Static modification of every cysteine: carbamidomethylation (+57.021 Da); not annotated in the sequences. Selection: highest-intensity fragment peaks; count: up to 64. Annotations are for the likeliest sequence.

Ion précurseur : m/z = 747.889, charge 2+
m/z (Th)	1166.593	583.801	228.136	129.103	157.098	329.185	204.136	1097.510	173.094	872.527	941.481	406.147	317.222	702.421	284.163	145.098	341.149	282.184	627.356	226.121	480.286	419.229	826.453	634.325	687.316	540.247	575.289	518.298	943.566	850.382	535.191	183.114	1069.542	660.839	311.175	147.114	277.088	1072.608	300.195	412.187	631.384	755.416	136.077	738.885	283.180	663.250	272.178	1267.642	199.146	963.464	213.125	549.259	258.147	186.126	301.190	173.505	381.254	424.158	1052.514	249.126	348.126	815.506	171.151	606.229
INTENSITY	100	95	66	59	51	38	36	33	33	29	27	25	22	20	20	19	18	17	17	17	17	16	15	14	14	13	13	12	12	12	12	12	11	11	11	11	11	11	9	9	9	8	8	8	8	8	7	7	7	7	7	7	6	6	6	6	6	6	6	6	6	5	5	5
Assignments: 147.114 is y(1) +K | 204.136 is y(2) +G | 317.222 is y(3) +L | 480.286 is y(4) +Y | 627.356 is y(5) +F | 755.416 is y(6) +Q | 826.453 is y(7) +A | 941.481 is y(8) +D | 1069.542 is y(9) +Q | 1166.593 is y(10) +P | 583.801 is y(10)++ | 1267.642 is y(11) +T | 634.325 is y(11)++ | 157.098 is b(2) +GV | 228.136 is b(3) +A | 329.185 is b(4) +T | 186.126 is y(2)-H2O | 300.195 is y(3)-NH3 | 1052.514 is y(9)-NH3 | 575.289 is y(10)-NH3++ | 660.839 is y(12)-H2O++ | 311.175 is b(4)-H2O | 129.103 is a(2) | 301.190 is a(4) | 738.885 is parent-H2O++ | 145.098 is int AT-CO | 173.094 is int AT | 226.121 is int PQ | 341.149 is int PQD | 412.187 is int PQDA | 540.247 is int PQDAQ | 687.316 is int PQDAQF | 136.077 is immonium Y
Peptide candidates:
* GVATPQDAQFYLGK: high
Modified residues: none
Intensity explained: 69%
Bond coverage: 12 of 13
Source protein: Large ribosomal subunit protein eL33A (RPL33A, P05744)
Residues: 34-47

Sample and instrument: The sample was prepared from Saccharomyces cerevisiae. Digestion of the proteins employed trypsin. These are HCD spectra.